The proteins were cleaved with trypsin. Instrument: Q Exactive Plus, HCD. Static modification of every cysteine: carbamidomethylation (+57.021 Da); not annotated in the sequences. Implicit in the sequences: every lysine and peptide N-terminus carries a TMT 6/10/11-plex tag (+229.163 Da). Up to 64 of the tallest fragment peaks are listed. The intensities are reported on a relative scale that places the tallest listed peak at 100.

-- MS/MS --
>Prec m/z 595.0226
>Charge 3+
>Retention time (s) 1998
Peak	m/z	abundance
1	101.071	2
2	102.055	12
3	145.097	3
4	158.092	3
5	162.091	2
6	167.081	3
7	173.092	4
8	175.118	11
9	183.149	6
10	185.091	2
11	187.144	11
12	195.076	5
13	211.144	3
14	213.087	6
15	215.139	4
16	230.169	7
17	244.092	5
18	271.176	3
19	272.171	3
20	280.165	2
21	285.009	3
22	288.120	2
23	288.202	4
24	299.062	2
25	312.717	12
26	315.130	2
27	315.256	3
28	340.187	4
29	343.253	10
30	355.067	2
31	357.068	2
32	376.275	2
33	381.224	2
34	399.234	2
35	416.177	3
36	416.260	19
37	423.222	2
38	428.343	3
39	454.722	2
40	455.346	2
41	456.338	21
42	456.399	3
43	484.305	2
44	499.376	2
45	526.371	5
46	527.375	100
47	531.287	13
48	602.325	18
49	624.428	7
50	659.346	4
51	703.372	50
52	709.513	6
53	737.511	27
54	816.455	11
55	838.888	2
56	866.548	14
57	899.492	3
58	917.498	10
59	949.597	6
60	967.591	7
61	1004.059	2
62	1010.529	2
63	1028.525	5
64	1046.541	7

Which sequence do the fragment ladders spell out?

The precursor m/z of 595.0226 at charge 3+ translates to a neutral mass of 1782.046 Da.

y-ion ladder, read starting at the C-terminus, from H2O plus a proton (19.018):
y1 175.118: +156.100 = R
y2 288.202: +113.084 = L/I
y3 416.260: +128.058 = Q
y4 531.287: +115.027 = D
y5 602.325: +71.038 = A
y6 703.372: +101.047 = T
y7 816.455: +113.083 = L/I
y8 917.498: +101.043 = T
y9 1046.541: +129.043 = E
From the end of the y ladder to the whole peptide (MH+): 736.51 = a stretch that the mass alone does not identify

Reading the b ions from the N-terminus, with a proton (1.007) as the start:
b1 343.253: +342.246 = L/I with the terminal +229.16
b2 456.338: +113.085 = L/I
b3 527.375: +71.037 = A
b4 624.428: +97.053 = P
b5 737.511: +113.083 = L/I
b6 866.548: +129.037 = E
b7 967.591: +101.043 = T

Match = LLAPIETLTADQIR, mass (calc.) = 1782.045 Da. Telling L from I takes more than these masses.

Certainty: 99%
Peak assignments: Imm-Q 101.07, Imm-E 102.06, internal TA-CO 145.10, y1-NH3 158.09, internal TA 173.09, y1 175.12, internal PI-CO 183.15, internal TL-CO 187.14, internal PI 211.14, internal TL 215.14, tag ion 230.17, internal DQ 244.09, y2-NH3 271.18, internal TAD 288.12, y2 288.20, internal ADQ 315.13, a1 315.26, internal PIE 340.19, b1 343.25, y3-NH3 399.23, internal TADQ 416.18, y3 416.26, a2 428.34, b2 456.34, a3 499.38, b3 527.38, y4 531.29, y5 602.33, b4 624.43, y6 703.37, a5 709.51, b5 737.51, y7 816.46, b6 866.55, y8-H2O 899.49, y8 917.50, b7-H2O 949.60, b7 967.59, y9-H2O 1028.53, y9 1046.54